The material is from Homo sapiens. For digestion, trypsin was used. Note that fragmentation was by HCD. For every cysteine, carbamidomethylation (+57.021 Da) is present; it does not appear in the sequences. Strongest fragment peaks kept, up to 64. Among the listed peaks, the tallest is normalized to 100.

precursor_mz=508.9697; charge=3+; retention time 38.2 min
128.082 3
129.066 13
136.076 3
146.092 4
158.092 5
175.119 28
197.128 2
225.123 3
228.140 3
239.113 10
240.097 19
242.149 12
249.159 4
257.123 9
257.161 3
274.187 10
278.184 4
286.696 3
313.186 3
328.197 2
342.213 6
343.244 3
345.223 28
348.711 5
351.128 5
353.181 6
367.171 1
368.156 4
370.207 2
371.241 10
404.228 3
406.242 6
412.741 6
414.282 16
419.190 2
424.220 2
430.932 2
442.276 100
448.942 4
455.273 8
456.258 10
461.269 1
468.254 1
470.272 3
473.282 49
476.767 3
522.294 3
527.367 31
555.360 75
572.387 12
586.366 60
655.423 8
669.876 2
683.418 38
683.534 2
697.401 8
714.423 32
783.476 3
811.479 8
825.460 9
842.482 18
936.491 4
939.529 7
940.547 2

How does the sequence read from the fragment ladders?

The neutral mass of the precursor (m/z 508.9697, 3+) is 1523.887 Da.

y ladder as read from the C-terminus, with water plus a proton (19.018) as the base:
y1 175.119: +156.101 = R
y2 274.187: +99.068 = V
y3 345.223: +71.036 = A
y4 473.282: +128.059 = Q
y5 586.366: +113.084 = L/I
y6 714.423: +128.057 = Q
y7 842.482: +128.059 = Q
Subtract the last y ion from the whole peptide (MH+): 682.41 = a gap of unknown composition

b fragments, read from the N-terminus, starting with one proton (1.007):
b ion 371.241: +370.234 = a gap of unknown composition
b ion 442.276: +71.035 = A
b ion 555.360: +113.084 = L/I
b ion 683.418: +128.058 = Q
b ion 811.479: +128.061 = Q
b ion 939.529: +128.050 = Q

These steps get as far as {370.234}ALQQQLQAVR, leaving the gaps open. I and L are not distinguished.

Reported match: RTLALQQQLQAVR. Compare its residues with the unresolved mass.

370.234 = RTL (calculated 370.233)
Peptide mass: 1523.890 Da (calculated).

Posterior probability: 0.99
Annotation: y1-NH3 = 158.092, y1 = 175.119, int. LQ = 242.149, int. QQ = 257.123, y2-NH3 = 257.161, y2 = 274.187, b5++ = 278.184, int. ALQ = 313.186, y3-NH3 = 328.197, b6++ = 342.213, a3 = 343.244, y3 = 345.223, int. LQQ = 370.207, b3 = 371.241, b7++ = 406.242, a4 = 414.282, b4 = 442.276, y4-H2O = 455.273, y4-NH3 = 456.258, b8-H2O++ = 461.269, b8++ = 470.272, y4 = 473.282, a5 = 527.367, b5 = 555.360, y5 = 586.366, a6 = 655.423, b6 = 683.418, y6-NH3 = 697.401, y6 = 714.423, b7 = 811.479, y7-NH3 = 825.460, y7 = 842.482, b8 = 939.529